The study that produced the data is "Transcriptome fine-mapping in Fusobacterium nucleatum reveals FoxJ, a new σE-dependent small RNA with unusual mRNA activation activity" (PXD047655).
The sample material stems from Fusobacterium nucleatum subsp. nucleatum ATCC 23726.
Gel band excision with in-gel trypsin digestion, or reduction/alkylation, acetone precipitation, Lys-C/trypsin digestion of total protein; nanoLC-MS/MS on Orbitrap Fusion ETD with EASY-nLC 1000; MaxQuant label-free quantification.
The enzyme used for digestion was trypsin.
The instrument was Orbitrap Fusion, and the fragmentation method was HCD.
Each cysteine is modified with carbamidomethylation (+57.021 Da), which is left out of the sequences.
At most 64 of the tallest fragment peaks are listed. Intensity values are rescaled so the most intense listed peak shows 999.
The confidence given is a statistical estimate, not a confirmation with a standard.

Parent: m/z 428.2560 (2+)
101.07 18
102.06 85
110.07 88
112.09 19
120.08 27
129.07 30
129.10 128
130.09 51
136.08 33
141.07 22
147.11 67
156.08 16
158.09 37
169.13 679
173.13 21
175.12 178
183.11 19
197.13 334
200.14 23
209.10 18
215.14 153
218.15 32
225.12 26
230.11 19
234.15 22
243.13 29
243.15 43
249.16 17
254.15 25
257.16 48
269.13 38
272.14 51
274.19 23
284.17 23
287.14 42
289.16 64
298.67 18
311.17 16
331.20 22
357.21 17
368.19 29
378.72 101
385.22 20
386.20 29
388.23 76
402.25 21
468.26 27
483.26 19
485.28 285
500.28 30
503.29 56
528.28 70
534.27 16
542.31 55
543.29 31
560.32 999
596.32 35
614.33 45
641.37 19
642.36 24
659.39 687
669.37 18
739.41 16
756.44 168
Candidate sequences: {"VPVGTQVR": "very strong, 99%"}
Mods: none; Molecular formula: C37H66N12O11; Precursor error: +0.1 ppm; Cleavages seen: 7 of 7; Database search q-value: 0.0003; Order not fixed by the main ion series: none
Peak identities:
- 101.07: imm Q
- 112.09: imm R-NH3
- 158.09: y1-NH3
- 169.13: a2
- 175.12: y1
- 197.13: b2
- 230.11: internal TQ
- 243.15: y4-H2O^2
- 254.15: internal PVG
- 257.16: y2-NH3
- 269.13: internal GTQ-H2O
- 274.19: y2
- 287.14: internal GTQ
- 378.72: y7^2
- 385.22: y3-NH3
- 386.20: internal VGTQ
- 402.25: y3
- 483.26: internal PVGTQ
- 485.28: y4-H2O
- 503.29: y4
- 542.31: y5-H2O
- 543.29: y5-NH3
- 560.32: y5
- 641.37: y6-H2O
- 642.36: y6-NH3
- 659.39: y6
- 739.41: y7-NH3
- 756.44: y7